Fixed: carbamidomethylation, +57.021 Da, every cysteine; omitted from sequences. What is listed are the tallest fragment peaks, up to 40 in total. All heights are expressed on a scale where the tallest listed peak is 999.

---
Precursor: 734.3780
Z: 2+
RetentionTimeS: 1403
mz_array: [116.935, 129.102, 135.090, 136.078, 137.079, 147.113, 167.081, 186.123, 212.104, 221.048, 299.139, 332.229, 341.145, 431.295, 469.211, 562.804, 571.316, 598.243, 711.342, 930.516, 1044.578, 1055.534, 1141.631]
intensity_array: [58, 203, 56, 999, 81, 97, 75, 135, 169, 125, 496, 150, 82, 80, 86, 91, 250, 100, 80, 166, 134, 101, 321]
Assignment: YYPNEQELVGKK [99%]
Calculated mass: 1466.7405 Da
Error: +0.6 ppm
Share of listed intensity explained: 84%
Bond coverage: 6 of 11
Species: Streptococcus pneumoniae
Order not shown by the fragments: E5-L8, G10-K11
Fragment assignments:
m/z 136.08: immonium Y
m/z 299.14: a2
m/z 1141.63: y10
m/z 571.32: y10^2+
m/z 129.10: y1-H2O
m/z 212.10: internal-PN
m/z 930.52: y8
m/z 332.23: y3
m/z 186.12: internal-GK
m/z 1044.58: y9
m/z 598.24: internal-PNEQE
m/z 147.11: y1
m/z 562.80: y10-NH3^2+
m/z 341.15: internal-PNE
m/z 431.30: y4

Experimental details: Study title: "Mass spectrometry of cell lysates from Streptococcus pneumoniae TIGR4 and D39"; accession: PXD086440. The study covers Streptococcus pneumoniae TIGR4 and Streptococcus pneumoniae D39. Conditions of this sample: strain: TIGR4; genotype: wild type; material: cell lysate; extract: size-exclusion fractions 4-5, >10 kDa, SDS-PAGE band. The digestion used trypsin. Spectra were acquired on Q Exactive HF.